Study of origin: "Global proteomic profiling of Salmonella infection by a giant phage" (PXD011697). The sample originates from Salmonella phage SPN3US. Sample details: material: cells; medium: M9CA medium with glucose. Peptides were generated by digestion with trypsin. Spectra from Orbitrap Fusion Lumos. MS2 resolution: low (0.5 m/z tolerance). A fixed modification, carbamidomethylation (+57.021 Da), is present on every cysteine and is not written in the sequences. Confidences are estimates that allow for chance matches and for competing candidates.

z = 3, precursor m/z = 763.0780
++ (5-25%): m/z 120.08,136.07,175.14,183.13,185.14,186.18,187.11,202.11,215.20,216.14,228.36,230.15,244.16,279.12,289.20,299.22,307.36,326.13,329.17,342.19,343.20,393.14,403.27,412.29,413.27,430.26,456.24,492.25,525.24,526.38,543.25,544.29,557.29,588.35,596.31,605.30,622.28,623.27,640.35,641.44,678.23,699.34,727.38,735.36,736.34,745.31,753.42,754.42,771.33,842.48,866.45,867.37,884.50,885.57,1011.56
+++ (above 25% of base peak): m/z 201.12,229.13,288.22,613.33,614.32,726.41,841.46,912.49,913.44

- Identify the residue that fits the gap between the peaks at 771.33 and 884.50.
  Observed difference: 113.17. Matching residue: leucine or isoleucine (L/I). Residue mass: 113.08.

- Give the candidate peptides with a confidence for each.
  DLINTTLIYDNVADIPIDLR
How sure: confident

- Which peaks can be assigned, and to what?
  136.07 Y immonium | 175.14 y1 | 201.12 a2 | 229.13 b2 | 279.12 b5++ | 288.22 y2 | 307.36 y5++ | 342.19 b3 | 403.27 y3 | 456.24 b4 | 557.29 b5 | 596.31 y5-NH3 | 613.33 y5 | 614.32 y5 13C | 640.35 b6-H2O | 726.41 y6 | 727.38 y6 13C | 753.42 b7-H2O | 771.33 b7 | 841.46 y7 | 842.48 y7 13C | 867.37 b8-NH3 | 884.50 b8 | 885.57 b8 13C | 912.49 y8 | 913.44 y8 13C | 1011.56 y9

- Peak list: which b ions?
  b2, b3, b4, b5, b7 and b8.

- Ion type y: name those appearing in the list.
  y1, y2, y3, y5, y6, y7, y8 and y9.

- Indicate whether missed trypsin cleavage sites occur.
  No.